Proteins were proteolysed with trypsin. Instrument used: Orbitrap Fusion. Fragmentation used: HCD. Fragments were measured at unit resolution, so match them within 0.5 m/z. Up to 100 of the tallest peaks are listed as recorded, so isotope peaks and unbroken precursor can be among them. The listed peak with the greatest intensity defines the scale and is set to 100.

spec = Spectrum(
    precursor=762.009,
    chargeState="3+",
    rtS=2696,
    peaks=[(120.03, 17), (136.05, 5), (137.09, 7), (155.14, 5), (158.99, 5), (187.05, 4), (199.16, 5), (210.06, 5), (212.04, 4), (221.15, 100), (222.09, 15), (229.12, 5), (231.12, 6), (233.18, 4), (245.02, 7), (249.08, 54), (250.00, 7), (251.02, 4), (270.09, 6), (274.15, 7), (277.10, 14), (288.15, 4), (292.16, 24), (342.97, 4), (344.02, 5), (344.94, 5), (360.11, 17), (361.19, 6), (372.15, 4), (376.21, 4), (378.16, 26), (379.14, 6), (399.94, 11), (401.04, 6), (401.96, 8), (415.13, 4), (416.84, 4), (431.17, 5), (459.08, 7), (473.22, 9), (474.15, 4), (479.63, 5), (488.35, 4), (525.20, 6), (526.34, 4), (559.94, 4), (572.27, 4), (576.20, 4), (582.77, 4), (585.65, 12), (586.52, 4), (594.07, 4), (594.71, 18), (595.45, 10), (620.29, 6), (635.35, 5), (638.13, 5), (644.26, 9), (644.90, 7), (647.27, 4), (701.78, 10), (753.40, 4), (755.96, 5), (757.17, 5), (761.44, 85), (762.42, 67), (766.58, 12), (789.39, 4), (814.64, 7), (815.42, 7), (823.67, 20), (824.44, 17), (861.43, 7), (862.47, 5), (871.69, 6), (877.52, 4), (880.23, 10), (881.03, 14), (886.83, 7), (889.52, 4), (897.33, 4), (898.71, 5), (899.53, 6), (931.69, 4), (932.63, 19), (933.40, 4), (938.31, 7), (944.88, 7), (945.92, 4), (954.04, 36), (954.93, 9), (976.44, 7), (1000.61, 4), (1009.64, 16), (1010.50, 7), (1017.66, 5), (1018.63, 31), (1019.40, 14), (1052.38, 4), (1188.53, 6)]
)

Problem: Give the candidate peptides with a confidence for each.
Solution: TFEFLDEDVPDDSSNR(+10)DHK(+8) - 0.99

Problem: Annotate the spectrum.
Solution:
155.14  y1 +K(+8)
292.16  y2 +H
861.43  y7
976.44  y8 +D
1188.53  y10 +PD
594.71  y10++
644.26  y11++ +V
701.78  y12++ +D
766.58  y13++ +E
823.67  y14++ +D
880.23  y15++ +L
954.04  y16++ +F
1018.63  y17++ +E
249.08  b2 +TF
378.16  b3 +E
525.20  b4 +F
753.40  b6 +LD
585.65  y10-H2O++
1009.64  y17-H2O++
231.12  b2-H2O
360.11  b3-H2O
620.29  b5-H2O
221.15  a2
120.03  imm F
361.19  b3-H2O isotope
379.14  b3 isotope
862.47  y7 isotope

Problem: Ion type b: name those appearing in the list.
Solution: b2, b3, b4 and b6.

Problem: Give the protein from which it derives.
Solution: Zuotin (ZUO1, P32527), residues 232 to 250.

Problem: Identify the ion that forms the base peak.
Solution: The annotation at m/z 221.15 is a2, which stands for the first 2 residues (TF), charge 1+, minus CO.

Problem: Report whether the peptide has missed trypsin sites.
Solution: None.